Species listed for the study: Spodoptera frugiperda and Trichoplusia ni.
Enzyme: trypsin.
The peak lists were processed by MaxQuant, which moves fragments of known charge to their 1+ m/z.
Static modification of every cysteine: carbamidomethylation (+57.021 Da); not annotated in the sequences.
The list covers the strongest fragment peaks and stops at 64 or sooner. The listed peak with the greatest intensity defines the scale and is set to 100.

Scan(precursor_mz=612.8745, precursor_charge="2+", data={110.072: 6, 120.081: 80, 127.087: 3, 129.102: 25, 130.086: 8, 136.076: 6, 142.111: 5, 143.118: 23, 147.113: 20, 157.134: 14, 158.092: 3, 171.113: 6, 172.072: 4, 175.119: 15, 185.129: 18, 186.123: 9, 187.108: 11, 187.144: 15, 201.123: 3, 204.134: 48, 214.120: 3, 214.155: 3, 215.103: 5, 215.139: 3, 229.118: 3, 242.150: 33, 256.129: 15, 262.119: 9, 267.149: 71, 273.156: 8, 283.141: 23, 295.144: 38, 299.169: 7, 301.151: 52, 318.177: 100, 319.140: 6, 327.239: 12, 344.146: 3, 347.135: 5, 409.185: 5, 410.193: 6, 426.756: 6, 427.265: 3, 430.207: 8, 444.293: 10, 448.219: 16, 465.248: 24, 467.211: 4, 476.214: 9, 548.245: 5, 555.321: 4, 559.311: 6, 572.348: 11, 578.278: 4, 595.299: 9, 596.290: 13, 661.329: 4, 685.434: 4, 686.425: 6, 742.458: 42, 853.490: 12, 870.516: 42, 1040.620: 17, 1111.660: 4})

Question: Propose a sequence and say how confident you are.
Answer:
#1 LAGIQGLQGVIR (near certain, 99%)

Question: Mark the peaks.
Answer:
157.134,a2
158.092,y1-NH3
175.119,y1
185.129,b2
214.155,a3
242.150,b3
299.169,GIQ internal
427.265,y4-NH3
444.293,y4
555.321,y5-NH3
572.348,y5
685.434,y6
742.458,y7
853.490,y8-NH3
870.516,y8
1040.620,y10
1111.660,y11

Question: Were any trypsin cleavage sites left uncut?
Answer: Missed cleavages: none.